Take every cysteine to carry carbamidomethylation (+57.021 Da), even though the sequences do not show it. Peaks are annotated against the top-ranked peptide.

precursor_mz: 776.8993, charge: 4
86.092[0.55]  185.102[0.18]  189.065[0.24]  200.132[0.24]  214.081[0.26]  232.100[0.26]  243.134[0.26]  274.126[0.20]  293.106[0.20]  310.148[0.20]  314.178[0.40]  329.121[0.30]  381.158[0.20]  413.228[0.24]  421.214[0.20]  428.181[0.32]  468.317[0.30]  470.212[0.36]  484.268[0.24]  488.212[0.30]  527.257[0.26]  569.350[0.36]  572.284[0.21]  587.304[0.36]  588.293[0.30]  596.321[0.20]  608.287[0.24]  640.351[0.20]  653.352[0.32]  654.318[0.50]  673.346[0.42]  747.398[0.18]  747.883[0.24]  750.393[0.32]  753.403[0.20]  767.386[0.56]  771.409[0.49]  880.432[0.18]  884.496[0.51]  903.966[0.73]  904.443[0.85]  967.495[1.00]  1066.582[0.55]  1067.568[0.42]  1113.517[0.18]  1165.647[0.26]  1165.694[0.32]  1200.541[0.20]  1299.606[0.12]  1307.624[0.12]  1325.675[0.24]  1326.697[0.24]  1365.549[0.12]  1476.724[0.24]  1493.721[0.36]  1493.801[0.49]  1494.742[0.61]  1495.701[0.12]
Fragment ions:
596.321: y5
653.352: y6 +G
767.386: y7 +N
967.495: y9 +SL
1066.582: y10 +V
1165.647: y11 +V
1325.675: y12 +C
747.398: y14^2+ +PA
903.966: y17^2+ +PDT
488.212: b5
771.409: b8 +VIA
884.496: b9 +L
1476.724: y14-NH3
470.212: b5-H2O
753.403: b8-H2O
Interpretation: MGVEAVIALLEATPDTPACVVSLNGNHAVR
Match confidence: 90%
Runners-up: n/a
Mods: only the fixed ones
Chemical formula: C133H222N38O43S2
Calculated mass: 3103.5794 Da
Explained intensity: 33%
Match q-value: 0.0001
Protein: ATP-dependent 6-phosphofructokinase, platelet type (PFKP, Q01813)
Position in protein: 325-354
Protein's organism: Homo sapiens
Residues the ladder does not order: M1-A5, V6-A8, L10-T13, P14-T16, P17-A18, S22-L23, N26-R30

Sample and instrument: The analysed material came from Homo sapiens. The sample: strain: 201B7 induced pluripotent stem cell line (passage 32); material: cell lysate tryptic digest. Proteins were cut into peptides with trypsin. Analysis was carried out on TripleTOF 5600.